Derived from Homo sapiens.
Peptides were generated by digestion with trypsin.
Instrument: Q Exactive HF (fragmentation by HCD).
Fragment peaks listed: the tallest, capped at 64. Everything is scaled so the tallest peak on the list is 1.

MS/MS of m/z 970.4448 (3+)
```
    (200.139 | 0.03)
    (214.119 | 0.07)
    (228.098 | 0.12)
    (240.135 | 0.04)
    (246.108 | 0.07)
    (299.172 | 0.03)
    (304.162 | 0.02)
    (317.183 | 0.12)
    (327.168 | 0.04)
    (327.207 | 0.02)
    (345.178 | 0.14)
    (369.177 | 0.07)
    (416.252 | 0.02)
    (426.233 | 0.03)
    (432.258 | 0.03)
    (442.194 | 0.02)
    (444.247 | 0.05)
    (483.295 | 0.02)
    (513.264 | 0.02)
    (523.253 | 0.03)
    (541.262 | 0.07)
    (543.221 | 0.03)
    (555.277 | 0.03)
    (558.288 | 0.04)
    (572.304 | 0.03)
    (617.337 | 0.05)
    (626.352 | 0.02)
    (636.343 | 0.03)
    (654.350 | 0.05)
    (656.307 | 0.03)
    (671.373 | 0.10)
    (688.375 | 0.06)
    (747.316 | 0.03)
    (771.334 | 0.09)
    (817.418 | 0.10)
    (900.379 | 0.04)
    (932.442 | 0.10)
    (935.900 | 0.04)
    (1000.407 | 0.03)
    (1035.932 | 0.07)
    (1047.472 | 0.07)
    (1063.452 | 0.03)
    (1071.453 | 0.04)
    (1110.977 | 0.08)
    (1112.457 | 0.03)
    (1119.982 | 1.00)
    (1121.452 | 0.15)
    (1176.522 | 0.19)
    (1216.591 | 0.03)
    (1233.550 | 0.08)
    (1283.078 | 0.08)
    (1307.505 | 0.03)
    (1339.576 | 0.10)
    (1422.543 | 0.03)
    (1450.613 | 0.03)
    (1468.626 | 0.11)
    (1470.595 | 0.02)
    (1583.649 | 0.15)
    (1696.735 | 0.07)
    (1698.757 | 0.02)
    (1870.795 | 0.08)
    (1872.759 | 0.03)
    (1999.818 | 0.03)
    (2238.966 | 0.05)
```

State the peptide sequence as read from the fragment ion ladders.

Precursor at m/z 970.4448 and 3+, hence neutral mass 2908.313 Da.

The y-ion series, read from the C-terminus, with a start of 19.018 (water plus a proton):
y2 304.162: +285.144 = possibly E + R, or V + W (order not shown)
y3 432.258: +128.096 = K
y5 617.337: +185.079 = possibly A + N, or G + Q (order not shown)
y6 688.375: +71.038 = A
y7 817.418: +129.043 = E
y8 932.442: +115.024 = D
y9 1047.472: +115.030 = D
y10 1176.522: +129.050 = E
y11 1339.576: +163.054 = Y
y12 1468.626: +129.050 = E
y13 1583.649: +115.023 = D
y14 1696.735: +113.086 = L/I
y? 1870.795: +174.060 = maybe S + S
y? 1999.818: +129.023 = E
The last y ion falls 909.50 short of MH+, which corresponds to a gap, not read here

Beginning at a proton (1.007), read the b ions from the N-terminus:
b? 246.108: +245.101 = possibly M + N (order not shown)
b? 345.178: +99.070 = V
b? 444.247: +99.069 = V
b? 558.288: +114.041 = N
b? 671.373: +113.085 = L/I

Joining the ladders at b 671.373 and y 1999.818: 239.14 = a gap, not read here

These singly charged ions give only part of the sequence: (245.101 Da)VVNL(239.14 Da)E(174.060 Da)LDEYEDDEA(185.079 Da)K(285.144 Da). L is written for L/I.

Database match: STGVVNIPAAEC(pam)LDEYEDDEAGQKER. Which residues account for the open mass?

245.101: STG, 245.101 by calculation
239.14: PAA, 239.127 by calculation
174.060: C(pam), 174.046 by calculation
185.079: GQ, 185.080 by calculation
285.144: ER, 285.144 by calculation
Calculated mass 2908.303 Da; observed 2908.313 Da.

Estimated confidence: fairly high
Fragment ions: int VN = 214.119; b3-H2O = 228.098; int PAA = 240.135; b3 = 246.108; y2 = 304.162; a4 = 317.183; b4-H2O = 327.168; b4 = 345.178; int PAAE = 369.177; a5 = 416.252; b5-H2O = 426.233; y3 = 432.258; b5 = 444.247; b6-NH3 = 541.262; int PAAEC(pam) = 543.221; b6 = 558.288; y5 = 617.337; b7-NH3 = 654.350; int PAAEC(pam)L = 656.307; b7 = 671.373; y6 = 688.375; y7 = 817.418; y8 = 932.442; y15++ = 935.900; y16++ = 1000.407; y17++ = 1035.932; y9 = 1047.472; y18++ = 1071.453; y19-H2O++ = 1110.977; y19++ = 1119.982; y10 = 1176.522; y21++ = 1233.550; y22++ = 1283.078; y11 = 1339.576; y12-H2O = 1450.613; y12 = 1468.626; y13 = 1583.649; y14 = 1696.735; y15 = 1870.795; y16 = 1999.818; y19 = 2238.966